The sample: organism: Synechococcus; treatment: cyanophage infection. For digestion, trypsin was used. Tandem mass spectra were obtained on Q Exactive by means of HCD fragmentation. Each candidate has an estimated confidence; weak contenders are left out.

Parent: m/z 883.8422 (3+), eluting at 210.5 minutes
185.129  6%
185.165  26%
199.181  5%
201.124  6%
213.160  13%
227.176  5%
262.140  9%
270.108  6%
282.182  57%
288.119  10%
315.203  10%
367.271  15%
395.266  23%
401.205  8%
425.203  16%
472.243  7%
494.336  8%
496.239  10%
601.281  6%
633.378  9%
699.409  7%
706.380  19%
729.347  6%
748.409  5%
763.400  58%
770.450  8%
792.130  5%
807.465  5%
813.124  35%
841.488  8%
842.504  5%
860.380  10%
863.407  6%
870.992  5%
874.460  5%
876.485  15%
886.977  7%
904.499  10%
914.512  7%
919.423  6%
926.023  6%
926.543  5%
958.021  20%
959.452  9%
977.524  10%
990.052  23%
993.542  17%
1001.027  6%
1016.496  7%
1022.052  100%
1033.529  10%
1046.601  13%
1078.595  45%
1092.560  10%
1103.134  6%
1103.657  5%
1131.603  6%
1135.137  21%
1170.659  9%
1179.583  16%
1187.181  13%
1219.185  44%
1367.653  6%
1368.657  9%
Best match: IVPALIGASSLRPEVIEGVDLM[+15.9949]VVR
ID confidence: near certain
PTMs: oxidation on M22 | Chemical formula: C118H205N31O35S | Error: +4.2 ppm | Bond coverage: 13 of 24 | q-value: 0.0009 | Neutral mass: 2648.505 Da | Stretches of unproven order: I1-V2, L11-I16, G18-V19, L21-R25
Assigned peaks: [(185.165, "a2"), (213.160, "b2"), (282.182, "internal PAL"), (395.266, "internal PALI"), (494.336, "b5"), (633.378, "y5"), (748.409, "y6"), (813.124, "y23^3+"), (870.992, "y15^2+"), (904.499, "y8"), (914.512, "y16^2+"), (926.023, "y17-CH4SO^2+"), (958.021, "y17^2+"), (990.052, "y19-CH4SO^2+"), (993.542, "y18^2+"), (1022.052, "y19^2+"), (1033.529, "y9"), (1046.601, "y20-CH4SO^2+"), (1078.595, "y20^2+"), (1103.134, "y21-CH4SO^2+"), (1135.137, "y21^2+"), (1170.659, "y22^2+"), (1187.181, "y23-CH4SO^2+"), (1219.185, "y23^2+")]